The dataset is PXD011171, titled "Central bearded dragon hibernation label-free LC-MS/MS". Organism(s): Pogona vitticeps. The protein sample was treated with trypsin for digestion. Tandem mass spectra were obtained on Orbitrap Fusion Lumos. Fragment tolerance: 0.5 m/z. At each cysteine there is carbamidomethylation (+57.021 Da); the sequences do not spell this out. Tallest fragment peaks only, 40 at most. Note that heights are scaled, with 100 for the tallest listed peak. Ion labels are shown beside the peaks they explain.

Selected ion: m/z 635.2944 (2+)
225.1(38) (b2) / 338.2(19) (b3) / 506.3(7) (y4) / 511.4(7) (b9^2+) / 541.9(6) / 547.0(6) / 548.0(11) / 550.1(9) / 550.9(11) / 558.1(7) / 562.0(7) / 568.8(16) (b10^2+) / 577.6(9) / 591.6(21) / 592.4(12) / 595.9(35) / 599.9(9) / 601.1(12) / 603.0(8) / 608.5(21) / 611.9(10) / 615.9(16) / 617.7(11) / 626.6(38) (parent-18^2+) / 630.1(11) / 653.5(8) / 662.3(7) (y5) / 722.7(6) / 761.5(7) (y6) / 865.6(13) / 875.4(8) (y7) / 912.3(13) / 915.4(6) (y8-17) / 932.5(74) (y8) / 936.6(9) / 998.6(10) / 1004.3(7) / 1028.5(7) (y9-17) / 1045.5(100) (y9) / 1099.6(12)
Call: SHLGNVREQDD
Match confidence: 0.99
PTMs: none; Formula: C50H80N18O21; Monoisotopic mass: 1268.5745 Da; Precursor mass error: -0.2 ppm; Bonds covered: 8 of 10; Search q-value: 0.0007; Source protein: PEST proteolytic signal-containing nuclear protein (PCNP, A0A6J0T0Q1); Protein's organism: Pogona vitticeps; Precursor neutral mass: 1268.574 Da